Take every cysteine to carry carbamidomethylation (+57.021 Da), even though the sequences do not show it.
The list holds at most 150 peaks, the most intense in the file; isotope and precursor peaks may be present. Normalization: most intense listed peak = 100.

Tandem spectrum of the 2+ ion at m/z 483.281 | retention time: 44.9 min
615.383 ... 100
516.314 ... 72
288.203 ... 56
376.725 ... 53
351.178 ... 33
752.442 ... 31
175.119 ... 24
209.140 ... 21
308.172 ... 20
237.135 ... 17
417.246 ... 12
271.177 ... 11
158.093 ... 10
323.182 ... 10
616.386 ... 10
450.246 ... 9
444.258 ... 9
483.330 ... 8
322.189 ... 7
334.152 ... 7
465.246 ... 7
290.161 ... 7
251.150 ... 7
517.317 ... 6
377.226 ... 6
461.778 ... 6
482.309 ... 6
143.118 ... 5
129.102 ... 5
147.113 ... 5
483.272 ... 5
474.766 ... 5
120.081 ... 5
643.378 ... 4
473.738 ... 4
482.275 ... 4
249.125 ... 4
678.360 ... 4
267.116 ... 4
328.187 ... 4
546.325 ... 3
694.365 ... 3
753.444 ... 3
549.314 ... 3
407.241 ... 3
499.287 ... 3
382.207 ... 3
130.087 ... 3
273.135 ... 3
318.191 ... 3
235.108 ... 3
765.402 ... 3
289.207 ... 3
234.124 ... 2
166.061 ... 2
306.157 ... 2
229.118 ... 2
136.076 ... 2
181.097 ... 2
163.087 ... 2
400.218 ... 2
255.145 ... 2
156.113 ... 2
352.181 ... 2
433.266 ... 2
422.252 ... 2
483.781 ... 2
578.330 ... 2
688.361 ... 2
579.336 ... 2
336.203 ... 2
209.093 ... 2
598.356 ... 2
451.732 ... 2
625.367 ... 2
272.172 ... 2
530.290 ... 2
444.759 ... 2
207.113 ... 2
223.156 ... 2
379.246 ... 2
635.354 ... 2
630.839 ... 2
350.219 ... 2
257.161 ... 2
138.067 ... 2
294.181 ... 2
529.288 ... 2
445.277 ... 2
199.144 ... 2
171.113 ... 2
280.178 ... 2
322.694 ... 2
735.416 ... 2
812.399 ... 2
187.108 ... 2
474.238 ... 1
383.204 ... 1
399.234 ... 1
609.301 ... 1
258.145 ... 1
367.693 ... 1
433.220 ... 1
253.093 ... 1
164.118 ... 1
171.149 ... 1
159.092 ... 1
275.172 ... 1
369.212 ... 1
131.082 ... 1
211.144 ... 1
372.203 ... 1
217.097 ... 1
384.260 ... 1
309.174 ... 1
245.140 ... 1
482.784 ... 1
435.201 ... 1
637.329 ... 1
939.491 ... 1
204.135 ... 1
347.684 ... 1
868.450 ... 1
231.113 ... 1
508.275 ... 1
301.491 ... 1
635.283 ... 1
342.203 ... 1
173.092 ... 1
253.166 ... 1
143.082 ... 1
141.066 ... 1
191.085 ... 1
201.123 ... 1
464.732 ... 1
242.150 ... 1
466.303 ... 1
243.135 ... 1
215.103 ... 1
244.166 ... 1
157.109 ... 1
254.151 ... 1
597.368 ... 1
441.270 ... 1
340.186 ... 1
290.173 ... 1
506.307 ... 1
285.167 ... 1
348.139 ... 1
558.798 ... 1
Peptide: (carb)-GLHVVEIR (secure, 99%)
Mods: carbamylation on the N-terminus
Formula: C42H72N14O12
Calculated mass: 964.5454 Da
Bond coverage: 7 of 7
Protein's organism: Homo sapiens
Neutral mass: 964.547 Da
Order not fixed by the main ion series: none
Assignments: 175.12 y1 | 288.20 y2 | 417.25 y3 | 516.31 y4 | 615.38 y5 | 752.44 y6 | 376.73 y6 2+ | 433.27 y7 2+ | 351.18 b3 | 450.25 b4 | 549.31 b5 | 678.36 b6 | 157.11 y1-H2O | 158.09 y1-NH3 | 271.18 y2-NH3 | 399.23 y3-H2O | 400.22 y3-NH3 | 499.29 y4-NH3 | 597.37 y5-H2O | 598.36 y5-NH3 | 735.42 y6-NH3 | 323.18 a3 | 422.25 a4 | 474.77 precursor-NH3 2+ | 171.15 VV-CO internal | 199.14 VV internal | 201.12 VE-CO internal | 209.14 HV-CO internal | 223.16 LH-CO internal | 229.12 VE internal | 237.14 HV internal | 243.14 EI internal | 251.15 LH internal | 328.19 VVE internal | 336.20 HVV internal | 342.20 VEI internal | 350.22 LHV internal | 441.27 VVEI internal | 465.25 HVVE internal | 289.21 y2 iso1 | 352.18 b3 iso1 | 377.23 y6 2+ iso1 | 517.32 y4 iso1 | 616.39 y5 iso1 | 753.44 y6 iso1

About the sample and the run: Species sampled: Homo sapiens. The sample: clinical group: histologically normal; time: adult; material: CD4+ T cells; extract: basic reversed-phase peptide fractionation; method: basic reversed-phase fractionation, LTQ Orbitrap Elite; fraction: 06. Protease: trypsin. MS2 fragmentation method: HCD.